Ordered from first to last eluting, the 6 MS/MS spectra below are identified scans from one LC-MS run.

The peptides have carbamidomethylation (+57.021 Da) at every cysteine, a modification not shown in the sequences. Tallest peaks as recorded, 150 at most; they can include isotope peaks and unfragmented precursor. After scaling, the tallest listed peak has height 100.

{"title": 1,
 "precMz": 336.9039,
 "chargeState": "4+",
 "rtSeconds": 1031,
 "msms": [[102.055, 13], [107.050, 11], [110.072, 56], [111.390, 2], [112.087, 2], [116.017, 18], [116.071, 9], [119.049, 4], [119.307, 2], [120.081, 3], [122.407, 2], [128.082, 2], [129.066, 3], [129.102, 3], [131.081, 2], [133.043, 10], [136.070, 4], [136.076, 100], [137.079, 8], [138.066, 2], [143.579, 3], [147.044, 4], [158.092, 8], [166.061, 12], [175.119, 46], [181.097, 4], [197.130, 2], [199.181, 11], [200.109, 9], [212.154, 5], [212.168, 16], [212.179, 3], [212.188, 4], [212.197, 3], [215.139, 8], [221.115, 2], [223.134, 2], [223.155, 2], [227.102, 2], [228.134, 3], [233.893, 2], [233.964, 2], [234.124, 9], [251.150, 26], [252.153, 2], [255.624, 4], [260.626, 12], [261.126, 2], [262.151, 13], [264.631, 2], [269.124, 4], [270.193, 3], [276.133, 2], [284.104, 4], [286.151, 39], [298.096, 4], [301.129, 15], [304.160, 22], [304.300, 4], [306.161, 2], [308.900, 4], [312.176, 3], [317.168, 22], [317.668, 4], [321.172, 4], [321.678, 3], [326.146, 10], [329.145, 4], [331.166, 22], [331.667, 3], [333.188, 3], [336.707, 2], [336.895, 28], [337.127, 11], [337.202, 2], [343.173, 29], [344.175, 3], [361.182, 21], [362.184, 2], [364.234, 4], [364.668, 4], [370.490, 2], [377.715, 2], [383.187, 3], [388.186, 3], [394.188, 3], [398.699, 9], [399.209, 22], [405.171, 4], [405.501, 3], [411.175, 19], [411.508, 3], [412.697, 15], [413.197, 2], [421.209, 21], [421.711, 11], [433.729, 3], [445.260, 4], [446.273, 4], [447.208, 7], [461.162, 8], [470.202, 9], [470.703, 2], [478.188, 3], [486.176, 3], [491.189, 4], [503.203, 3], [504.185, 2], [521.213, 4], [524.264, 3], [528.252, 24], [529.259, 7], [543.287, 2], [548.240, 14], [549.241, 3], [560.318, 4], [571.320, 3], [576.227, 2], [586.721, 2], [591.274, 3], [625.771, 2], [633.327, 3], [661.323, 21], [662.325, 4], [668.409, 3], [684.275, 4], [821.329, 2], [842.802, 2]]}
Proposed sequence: IHLCHYCGER - confident, 99%
Intensity explained: 53% | Protein: Zinc finger and BTB domain-containing protein 25 (ZBTB25, P24278) | Species: Homo sapiens
What each peak is:
136.076  immonium Y
110.072  immonium H
175.119  y1
286.151  y2-18
343.173  y3-18
251.150  b2
331.166  b5^2
304.160  y2
361.182  y3
661.323  b5
411.175  y6^2
412.697  b6^2
301.129  internal-HY
548.240  internal-HLCH
102.055  immonium E
133.043  immonium C(cam)
158.092  y1-17
461.162  internal-CHY
137.079  immonium Y+i
181.097  y3^2
662.325  b5+i
491.189  y7^2
298.096  internal-CH
364.234  b3
521.213  y4
684.275  y5
633.327  a5
143.579  y2-18^2
549.241  internal-HLCH+i
344.175  y3-18+i
524.264  b4
331.667  b5^2+i
503.203  y4-18
504.185  y4-17
413.197  b6^2+i
821.329  y6
223.155  a2
221.115  b5^3
112.087  immonium R-17
252.153  b2+i
362.184  y3+i

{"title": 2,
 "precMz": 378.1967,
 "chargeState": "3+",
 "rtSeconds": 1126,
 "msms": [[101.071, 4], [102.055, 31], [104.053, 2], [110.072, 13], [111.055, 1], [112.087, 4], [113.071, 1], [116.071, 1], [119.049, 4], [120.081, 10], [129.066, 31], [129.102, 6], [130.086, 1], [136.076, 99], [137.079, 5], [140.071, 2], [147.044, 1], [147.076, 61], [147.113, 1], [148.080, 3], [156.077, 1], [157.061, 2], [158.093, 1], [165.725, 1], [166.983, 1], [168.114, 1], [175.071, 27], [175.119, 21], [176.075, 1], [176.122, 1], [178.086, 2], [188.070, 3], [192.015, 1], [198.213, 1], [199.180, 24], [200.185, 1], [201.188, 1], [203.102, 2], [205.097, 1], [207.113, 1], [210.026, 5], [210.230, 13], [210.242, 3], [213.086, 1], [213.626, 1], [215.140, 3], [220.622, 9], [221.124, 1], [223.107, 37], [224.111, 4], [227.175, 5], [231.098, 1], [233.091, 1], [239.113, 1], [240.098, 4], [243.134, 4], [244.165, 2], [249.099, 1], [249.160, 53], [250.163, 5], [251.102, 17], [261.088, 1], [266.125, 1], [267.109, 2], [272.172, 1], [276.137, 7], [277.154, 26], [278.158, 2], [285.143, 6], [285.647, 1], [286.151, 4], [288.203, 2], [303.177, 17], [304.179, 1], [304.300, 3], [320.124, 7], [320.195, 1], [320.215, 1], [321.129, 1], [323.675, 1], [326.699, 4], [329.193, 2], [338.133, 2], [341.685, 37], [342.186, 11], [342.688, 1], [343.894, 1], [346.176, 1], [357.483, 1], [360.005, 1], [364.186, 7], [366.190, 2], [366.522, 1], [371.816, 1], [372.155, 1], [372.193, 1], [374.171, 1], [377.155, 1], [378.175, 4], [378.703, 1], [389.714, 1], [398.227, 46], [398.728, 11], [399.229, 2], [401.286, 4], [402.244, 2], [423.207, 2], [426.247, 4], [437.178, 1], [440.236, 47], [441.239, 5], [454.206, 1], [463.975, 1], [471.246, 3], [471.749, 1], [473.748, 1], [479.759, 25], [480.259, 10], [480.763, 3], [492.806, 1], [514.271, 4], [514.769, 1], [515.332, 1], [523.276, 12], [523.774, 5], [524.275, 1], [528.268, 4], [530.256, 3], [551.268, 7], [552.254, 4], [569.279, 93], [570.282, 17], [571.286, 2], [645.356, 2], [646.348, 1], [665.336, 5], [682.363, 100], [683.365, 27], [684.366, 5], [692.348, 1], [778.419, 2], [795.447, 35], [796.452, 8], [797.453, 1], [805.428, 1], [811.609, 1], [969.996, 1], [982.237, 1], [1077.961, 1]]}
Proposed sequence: SSYLIEHQR - confident, 99%
Intensity explained: 86% | Protein: Zinc finger protein 7 (ZNF7, P17097) | Species: Homo sapiens
What each peak is:
682.363  y5
136.076  immonium Y
569.279  y4
147.076  a2
249.160  internal-YL-28
440.236  y3
398.227  y6^2
341.685  y5^2
223.107  internal-SY-28
795.447  y6
102.055  immonium E
683.365  y5+i
175.071  b2
277.154  internal-YL
479.759  y7^2
199.180  internal-LI-28
175.119  y1
251.102  internal-SY
303.177  y2
570.282  y4+i
110.072  immonium H
523.276  y8^2
342.186  y5^2+i
398.728  y6^2+i
480.259  y7^2+i
220.622  y3^2
796.452  y6+i
364.186  internal-SYL
551.268  y4-18
320.124  b3-18
276.137  y4-18^2
285.143  y4^2
250.163  internal-YL-28+i
441.239  y3+i
137.079  immonium Y+i
684.366  y5+2i
665.336  y5-17
523.774  y8^2+i
227.175  internal-LI
552.254  y4-17
101.071  immonium Q
224.111  internal-SY-28+i
286.151  y2-17
243.134  internal-IE
112.087  immonium R-17
514.271  y8-18^2
471.246  y7-17^2
215.140  internal-IE-28
148.080  a2+i
480.763  y7^2+2i
399.229  y6^2+2i
278.158  internal-YL+i
571.286  y4+2i
778.419  y6-17
338.133  b3
267.109  internal-EH
423.207  y3-17
157.061  b2-18
158.093  y1-17
249.099  internal-EH-18
233.091  internal-SY-18
266.125  internal-HQ
514.769  y8-18^2+i
346.176  internal-SYL-18
797.453  y6+2i
176.075  b2+i
342.688  y5^2+2i
221.124  y3^2+i
321.129  b3-18+i
239.113  internal-EH-28
200.185  internal-LI-28+i
304.179  y2+i
389.714  y6-17^2
524.275  y8^2+2i
285.647  y4^2+i
372.193  p-18^3
176.122  y1+i
471.749  y7-17^2+i

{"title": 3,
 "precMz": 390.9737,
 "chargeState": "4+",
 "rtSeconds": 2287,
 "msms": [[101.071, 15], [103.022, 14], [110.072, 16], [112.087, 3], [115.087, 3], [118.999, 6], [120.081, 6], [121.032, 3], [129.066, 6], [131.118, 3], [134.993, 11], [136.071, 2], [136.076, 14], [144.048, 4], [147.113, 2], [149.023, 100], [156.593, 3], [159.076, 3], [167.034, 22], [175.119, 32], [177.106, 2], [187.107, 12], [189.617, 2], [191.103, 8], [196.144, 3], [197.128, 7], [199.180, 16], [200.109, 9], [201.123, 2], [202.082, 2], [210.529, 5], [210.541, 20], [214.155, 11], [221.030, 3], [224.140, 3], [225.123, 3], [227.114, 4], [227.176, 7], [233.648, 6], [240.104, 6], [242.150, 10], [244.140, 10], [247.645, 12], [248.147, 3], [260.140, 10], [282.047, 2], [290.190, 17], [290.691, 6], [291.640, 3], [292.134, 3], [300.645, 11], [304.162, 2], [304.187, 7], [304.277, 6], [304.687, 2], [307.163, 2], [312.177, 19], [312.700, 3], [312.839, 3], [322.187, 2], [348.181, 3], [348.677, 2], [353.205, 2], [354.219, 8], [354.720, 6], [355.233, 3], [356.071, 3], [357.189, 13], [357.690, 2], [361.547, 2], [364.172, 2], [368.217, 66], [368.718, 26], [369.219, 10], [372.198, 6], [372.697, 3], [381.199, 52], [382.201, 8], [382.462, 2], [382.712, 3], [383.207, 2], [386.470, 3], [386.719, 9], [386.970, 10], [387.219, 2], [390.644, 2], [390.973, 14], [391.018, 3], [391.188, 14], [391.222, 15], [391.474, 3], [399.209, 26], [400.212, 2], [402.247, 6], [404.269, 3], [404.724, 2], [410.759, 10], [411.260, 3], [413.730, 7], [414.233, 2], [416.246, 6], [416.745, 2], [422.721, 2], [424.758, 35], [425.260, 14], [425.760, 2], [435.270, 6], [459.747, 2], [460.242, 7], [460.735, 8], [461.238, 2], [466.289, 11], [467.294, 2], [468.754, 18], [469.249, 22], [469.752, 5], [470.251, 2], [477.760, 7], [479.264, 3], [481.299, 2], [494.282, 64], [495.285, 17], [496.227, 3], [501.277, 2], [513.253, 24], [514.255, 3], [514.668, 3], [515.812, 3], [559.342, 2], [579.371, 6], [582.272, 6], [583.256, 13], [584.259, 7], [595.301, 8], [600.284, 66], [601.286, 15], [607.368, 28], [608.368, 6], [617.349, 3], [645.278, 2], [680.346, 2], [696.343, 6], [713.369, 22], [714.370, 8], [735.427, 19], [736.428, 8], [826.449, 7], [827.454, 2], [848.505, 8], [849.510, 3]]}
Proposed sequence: SRHLLQLLSNSHR - confident, 99%
Intensity explained: 69% | Protein: FERM domain-containing protein 6 (FRMD6, Q96NE9) | Species: Homo sapiens
What each peak is:
600.284  y5
368.217  b6^2
494.282  b4
381.199  b3
424.758  b7^2
175.119  y1
607.368  b5
368.718  b6^2+i
399.209  y3
513.253  y4
469.249  y8-17^2
713.369  y6
735.427  b6
312.177  y2
468.754  y8-18^2
495.285  b4+i
199.180  internal-LL-28
110.072  immonium H
601.286  y5+i
391.222  p^4+i
101.071  immonium Q
390.973  p^4
425.260  b7^2+i
583.256  y5-17
357.189  y6^2
247.645  b4^2
214.155  internal-LQ-28
466.289  a4
300.645  y5^2
242.150  internal-LQ
386.970  p-17^4+i
244.140  b2
369.219  b6^2+2i
200.109  y3^2
386.719  p-17^4
191.103  b3^2
848.505  b7
714.370  y6+i
382.201  b3+i
736.428  b6+i
227.176  internal-LL
413.730  y7^2
304.187  b5^2
826.449  y7
584.259  y5-17+i
477.760  y8^2
608.368  b5+i
416.246  b7-17^2
696.343  y6-17
582.272  y5-18
579.371  a5
469.752  y8-17^2+i
227.114  b2-17
514.255  y4+i
391.474  p^4+2i
496.227  y4-17
291.640  y5-18^2
156.593  y2^2
112.087  immonium R-17
355.233  internal-LLQ
248.147  b4^2+i
292.134  y5-17^2
348.181  y6-18^2
515.812  b9-18^2
849.510  b7+i
386.470  p-18^4
404.724  y7-18^2
387.219  p-17^4+2i
481.299  b8^2
425.760  b7^2+2i
357.690  y6^2+i
383.207  b3+2i
202.082  internal-SN
400.212  y3+i
353.205  a3
827.454  y7+i
467.294  a4+i
414.233  y7^2+i
348.677  y6-17^2
470.251  y8-17^2+2i
304.687  b5^2+i
416.745  b7-17^2+i
364.172  b3-17
201.123  internal-LS

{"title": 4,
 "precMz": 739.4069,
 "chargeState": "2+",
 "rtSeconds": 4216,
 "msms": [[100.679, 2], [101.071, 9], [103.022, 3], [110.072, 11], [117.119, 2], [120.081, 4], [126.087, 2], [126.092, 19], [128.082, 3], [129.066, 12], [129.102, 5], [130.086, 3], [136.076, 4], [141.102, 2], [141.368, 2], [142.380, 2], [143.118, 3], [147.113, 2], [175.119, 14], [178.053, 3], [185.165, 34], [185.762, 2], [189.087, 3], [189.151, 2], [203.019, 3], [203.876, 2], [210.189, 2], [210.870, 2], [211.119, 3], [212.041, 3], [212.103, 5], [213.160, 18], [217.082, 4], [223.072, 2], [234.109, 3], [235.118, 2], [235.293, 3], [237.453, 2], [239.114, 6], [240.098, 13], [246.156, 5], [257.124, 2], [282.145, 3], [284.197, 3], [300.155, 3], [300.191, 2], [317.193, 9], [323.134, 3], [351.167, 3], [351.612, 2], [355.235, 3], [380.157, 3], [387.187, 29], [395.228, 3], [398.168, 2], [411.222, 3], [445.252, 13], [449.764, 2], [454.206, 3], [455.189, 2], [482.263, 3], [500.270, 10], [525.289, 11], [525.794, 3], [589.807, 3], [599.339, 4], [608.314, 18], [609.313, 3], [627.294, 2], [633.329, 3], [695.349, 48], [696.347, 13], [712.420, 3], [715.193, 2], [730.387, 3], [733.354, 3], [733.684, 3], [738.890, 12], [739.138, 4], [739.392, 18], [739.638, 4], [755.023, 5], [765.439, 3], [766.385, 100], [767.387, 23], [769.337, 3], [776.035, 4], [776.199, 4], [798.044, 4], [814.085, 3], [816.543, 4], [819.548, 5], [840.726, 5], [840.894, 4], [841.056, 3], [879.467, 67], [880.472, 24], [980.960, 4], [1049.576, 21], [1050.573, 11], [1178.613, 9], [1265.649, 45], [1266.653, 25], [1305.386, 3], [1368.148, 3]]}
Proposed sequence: LVSEK[Acetyl]LASYQAAR - confident, 99%
Intensity explained: 71% | Protein: Myc proto-oncogene protein (MYC, P01106) | Species: Homo sapiens
What each peak is:
766.385  y7
879.467  y8
695.349  y6
1265.649  y11
185.165  a2
387.187  internal-SEK[Acetyl]
1266.653  y11+i
880.472  y8+i
767.387  y7+i
1049.576  y9
126.092  immonium K(ac)-17
213.160  b2
608.314  y5
175.119  y1
696.347  y6+i
445.252  y4
1050.573  y9+i
525.289  y9^2
500.270  internal-SEK[Acetyl]L
101.071  immonium Q
317.193  y3
1178.613  y10
246.156  y2
136.076  immonium Y
599.339  b5
217.082  internal-SE
525.794  y9^2+i
609.313  y5+i
589.807  y10^2
633.329  y11^2
411.222  b4-18
712.420  b6
143.118  immonium K(ac)
189.087  internal-SE-28
282.145  internal-EK[Acetyl]-18
300.155  internal-EK[Acetyl]
355.235  internal-K[Acetyl]LA
284.197  internal-K[Acetyl]L
300.191  b3

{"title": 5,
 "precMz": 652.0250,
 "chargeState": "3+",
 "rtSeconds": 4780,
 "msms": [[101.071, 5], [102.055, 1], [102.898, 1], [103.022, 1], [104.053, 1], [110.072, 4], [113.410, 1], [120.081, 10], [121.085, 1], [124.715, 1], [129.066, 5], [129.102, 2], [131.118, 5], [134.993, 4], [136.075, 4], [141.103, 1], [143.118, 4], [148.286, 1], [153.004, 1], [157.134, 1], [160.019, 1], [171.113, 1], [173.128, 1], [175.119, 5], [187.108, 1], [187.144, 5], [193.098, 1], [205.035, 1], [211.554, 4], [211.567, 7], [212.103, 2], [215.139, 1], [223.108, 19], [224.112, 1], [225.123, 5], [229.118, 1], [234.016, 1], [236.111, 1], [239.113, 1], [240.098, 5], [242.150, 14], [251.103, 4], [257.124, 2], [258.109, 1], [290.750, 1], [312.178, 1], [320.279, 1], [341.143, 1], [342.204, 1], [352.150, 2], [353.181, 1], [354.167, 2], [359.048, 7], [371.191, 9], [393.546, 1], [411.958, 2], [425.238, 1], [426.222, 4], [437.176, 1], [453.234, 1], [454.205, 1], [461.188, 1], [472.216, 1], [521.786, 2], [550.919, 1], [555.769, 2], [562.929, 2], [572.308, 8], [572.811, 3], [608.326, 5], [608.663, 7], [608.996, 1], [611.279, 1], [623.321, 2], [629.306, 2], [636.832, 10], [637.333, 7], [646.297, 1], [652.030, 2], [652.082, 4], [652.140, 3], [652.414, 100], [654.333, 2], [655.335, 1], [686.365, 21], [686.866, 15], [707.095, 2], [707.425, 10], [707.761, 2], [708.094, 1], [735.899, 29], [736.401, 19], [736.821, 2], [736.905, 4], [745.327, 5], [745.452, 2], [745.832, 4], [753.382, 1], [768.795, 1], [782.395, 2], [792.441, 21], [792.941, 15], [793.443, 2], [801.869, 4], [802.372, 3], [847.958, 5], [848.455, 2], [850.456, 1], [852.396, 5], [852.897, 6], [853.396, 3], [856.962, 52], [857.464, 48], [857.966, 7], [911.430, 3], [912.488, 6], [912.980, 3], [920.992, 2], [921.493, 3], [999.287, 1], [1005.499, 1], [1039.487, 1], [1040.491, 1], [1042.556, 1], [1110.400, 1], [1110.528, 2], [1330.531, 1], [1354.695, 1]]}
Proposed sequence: IQEIVVETPTLAAERER - confident, 99%
Intensity explained: 50% | Protein: UBX domain-containing protein 11 (UBXN11, Q5T124) | Species: Homo sapiens
What each peak is:
856.962  y15^2
857.464  y15^2+i
735.899  y13^2
686.365  y12^2
792.441  y14^2
736.401  y13^2+i
792.941  y14^2+i
686.866  y12^2+i
242.150  b2
636.832  y11^2
371.191  b3
572.308  y10^2
857.966  y15^2+2i
637.333  y11^2+i
240.098  internal-QE-18
225.123  b2-17
101.071  immonium Q
847.958  y15-18^2
175.119  y1
187.144  internal-TL-28
736.905  y13^2+2i
921.493  y16^2+i
572.811  y10^2+i
793.443  y14^2+2i
848.455  y15-18^2+i
920.992  y16^2
354.167  b3-17
521.786  y9^2
258.109  internal-QE
1042.556  y9
215.139  internal-TL
1354.695  y12-17
353.181  b3-18
229.118  internal-VE
342.204  internal-EIV
102.055  immonium E

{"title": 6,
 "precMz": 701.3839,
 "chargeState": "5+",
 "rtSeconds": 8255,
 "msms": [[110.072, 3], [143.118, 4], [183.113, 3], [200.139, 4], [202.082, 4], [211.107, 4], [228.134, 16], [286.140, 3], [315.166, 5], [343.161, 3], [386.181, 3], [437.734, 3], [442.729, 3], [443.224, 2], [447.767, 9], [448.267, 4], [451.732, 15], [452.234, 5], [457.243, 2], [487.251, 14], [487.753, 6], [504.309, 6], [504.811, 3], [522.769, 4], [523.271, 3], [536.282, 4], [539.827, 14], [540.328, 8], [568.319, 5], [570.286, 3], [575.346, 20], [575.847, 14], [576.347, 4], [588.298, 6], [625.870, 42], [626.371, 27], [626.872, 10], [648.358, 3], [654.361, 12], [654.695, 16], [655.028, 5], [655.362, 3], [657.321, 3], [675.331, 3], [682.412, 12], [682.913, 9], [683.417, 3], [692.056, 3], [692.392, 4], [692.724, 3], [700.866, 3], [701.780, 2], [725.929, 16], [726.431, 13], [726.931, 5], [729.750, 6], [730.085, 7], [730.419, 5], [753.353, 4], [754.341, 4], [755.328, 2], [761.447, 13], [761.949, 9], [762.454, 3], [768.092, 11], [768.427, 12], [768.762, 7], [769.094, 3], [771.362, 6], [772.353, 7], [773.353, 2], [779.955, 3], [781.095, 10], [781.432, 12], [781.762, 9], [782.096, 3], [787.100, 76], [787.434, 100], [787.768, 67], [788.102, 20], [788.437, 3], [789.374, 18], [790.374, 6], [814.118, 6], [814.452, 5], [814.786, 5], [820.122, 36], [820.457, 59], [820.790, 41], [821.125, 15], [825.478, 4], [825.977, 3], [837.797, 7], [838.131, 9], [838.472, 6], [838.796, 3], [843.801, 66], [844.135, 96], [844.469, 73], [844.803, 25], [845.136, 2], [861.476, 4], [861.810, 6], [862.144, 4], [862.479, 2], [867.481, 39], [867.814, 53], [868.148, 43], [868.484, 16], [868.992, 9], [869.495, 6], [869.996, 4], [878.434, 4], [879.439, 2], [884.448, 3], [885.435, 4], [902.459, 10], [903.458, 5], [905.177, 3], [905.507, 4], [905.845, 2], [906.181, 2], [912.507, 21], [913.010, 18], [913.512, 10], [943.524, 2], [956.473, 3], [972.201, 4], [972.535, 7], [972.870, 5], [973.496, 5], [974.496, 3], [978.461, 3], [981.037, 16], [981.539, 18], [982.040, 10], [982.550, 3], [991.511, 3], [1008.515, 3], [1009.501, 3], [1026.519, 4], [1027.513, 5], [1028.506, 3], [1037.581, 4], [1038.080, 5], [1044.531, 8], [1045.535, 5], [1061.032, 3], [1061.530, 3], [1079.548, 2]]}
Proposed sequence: LNSSSVSNLAAVGDLLHSSQASLTAALGLRPAPAGR selected as M+1 - probable, 90%
Intensity explained: 86% | Protein: Ras/Rap GTPase-activating protein SynGAP (SYNGAP1, Q96PV0) | Species: Homo sapiens
What each peak is:
787.434  y24^3+i
844.135  y26^3+i
787.100  y24^3
844.469  y26^3+2i
787.768  y24^3+2i
843.801  y26^3
820.457  y25^3+i
867.814  y27^3+i
868.148  y27^3+2i
625.870  y13^2
820.790  y25^3+2i
867.481  y27^3
820.122  y25^3
626.371  y13^2+i
844.803  y26^3+3i
912.507  y19^2
788.102  y24^3+3i
575.346  y12^2
981.539  y20^2+i
789.374  b8
913.010  y19^2+i
981.037  y20^2
868.484  y27^3+3i
725.929  y15^2
228.134  b2
654.695  y20^3+i
821.125  y25^3+3i
539.827  y11^2
575.847  y12^2+i
726.431  y15^2+i
761.447  y16^2
682.412  y14^2
654.361  y20^3
768.427  y23^3+i
768.092  y23^3
902.459  b9
982.040  y20^2+2i
913.512  y19^2+2i
626.872  y13^2+2i
447.767  y9^2
761.949  y16^2+i
682.913  y14^2+i
1044.531  b11
540.328  y11^2+i
768.762  y23^3+2i
730.085  y22^3+i
772.353  b8-17
972.535  y30^3+i
790.374  b8+i
771.362  b8-18
504.309  y10^2
729.750  y22^3
588.298  b6
315.166  b3
1045.535  b11+i
730.419  y22^3+2i
1038.080  y21^2+i
568.319  y6
655.028  y20^3+2i
972.870  y30^3+2i
1027.513  b11-17
726.931  y15^2+2i
973.496  b10
903.458  b9+i
905.507  y28^3+i
692.392  y21^3+i
576.347  y12^2+2i
202.082  internal-NS
1037.581  y21^2
885.435  b9-17
825.478  y17^2
211.107  b2-17
972.201  y30^3
200.139  a2
1026.519  b21^2
448.267  y9^2+i
762.454  y16^2+2i
982.550  y20^2+3i
884.448  b9-18
286.140  internal-GDL
692.056  y21^3
504.811  y10^2+i
110.072  immonium H
1061.032  b22-18^2
657.321  b7-18
692.724  y21^3+2i
570.286  b6-18
825.977  y17^2+i
956.473  b10-17
675.331  b7
1061.530  b22-18^2+i
974.496  b10+i
343.161  internal-AVGD
905.177  y28^3
655.362  y20^3+3i
769.094  y23^3+3i
683.417  y14^2+2i
906.181  y28^3+3i
773.353  b8-17+i
905.845  y28^3+2i

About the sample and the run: The analysed material came from Homo sapiens. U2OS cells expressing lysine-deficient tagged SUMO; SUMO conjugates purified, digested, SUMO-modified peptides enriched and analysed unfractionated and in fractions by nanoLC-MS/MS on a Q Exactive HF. Conditions of this sample: strain: U2OS; material: cells; method: Q Exactive HF. Proteins were digested with trypsin. Frag. method: HCD.